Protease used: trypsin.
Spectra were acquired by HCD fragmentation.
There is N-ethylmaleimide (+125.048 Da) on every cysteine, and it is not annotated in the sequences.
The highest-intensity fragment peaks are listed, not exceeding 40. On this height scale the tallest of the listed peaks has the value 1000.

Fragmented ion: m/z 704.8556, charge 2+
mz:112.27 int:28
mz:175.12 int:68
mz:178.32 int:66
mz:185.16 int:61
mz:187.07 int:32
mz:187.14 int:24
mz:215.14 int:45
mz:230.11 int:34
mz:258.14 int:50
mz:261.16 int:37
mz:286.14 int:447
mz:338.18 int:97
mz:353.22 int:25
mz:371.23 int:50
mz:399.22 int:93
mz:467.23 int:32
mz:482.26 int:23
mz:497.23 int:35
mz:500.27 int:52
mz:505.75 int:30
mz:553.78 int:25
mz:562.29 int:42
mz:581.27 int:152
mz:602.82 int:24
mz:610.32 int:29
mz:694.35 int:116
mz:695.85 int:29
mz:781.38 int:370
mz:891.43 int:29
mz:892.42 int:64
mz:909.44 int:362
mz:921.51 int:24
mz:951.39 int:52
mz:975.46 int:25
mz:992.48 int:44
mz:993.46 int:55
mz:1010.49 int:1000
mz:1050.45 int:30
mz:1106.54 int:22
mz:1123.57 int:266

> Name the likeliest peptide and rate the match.
ADVITQSLNEYR [almost certain, 99%]

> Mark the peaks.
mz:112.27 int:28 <unknown>
mz:175.12 int:68 <y1>
mz:178.32 int:66 <unknown>
mz:185.16 int:61 <unknown>
mz:187.07 int:32 <b2>
mz:187.14 int:24 <internal IT-CO>
mz:215.14 int:45 <internal IT>
mz:230.11 int:34 <internal TQ>
mz:258.14 int:50 <a3>
mz:261.16 int:37 <unknown>
mz:286.14 int:447 <b3>
mz:338.18 int:97 <y2>
mz:353.22 int:25 <unknown>
mz:371.23 int:50 <a4>
mz:399.22 int:93 <b4>
mz:467.23 int:32 <y3>
mz:482.26 int:23 <b5-H2O>
mz:497.23 int:35 <y8-NH3++>
mz:500.27 int:52 <b5>
mz:505.75 int:30 <y8++>
mz:553.78 int:25 <unknown>
mz:562.29 int:42 <y9++>
mz:581.27 int:152 <y4>
mz:602.82 int:24 <y10-H2O++>
mz:610.32 int:29 <b6-H2O>
mz:694.35 int:116 <y5>
mz:695.85 int:29 <prec-H2O++>
mz:781.38 int:370 <y6>
mz:891.43 int:29 <y7-H2O>
mz:892.42 int:64 <y7-NH3>
mz:909.44 int:362 <y7>
mz:921.51 int:24 <unknown>
mz:951.39 int:52 <unknown>
mz:975.46 int:25 <unknown>
mz:992.48 int:44 <y8-H2O>
mz:993.46 int:55 <y8-NH3>
mz:1010.49 int:1000 <y8>
mz:1050.45 int:30 <unknown>
mz:1106.54 int:22 <y9-NH3>
mz:1123.57 int:266 <y9>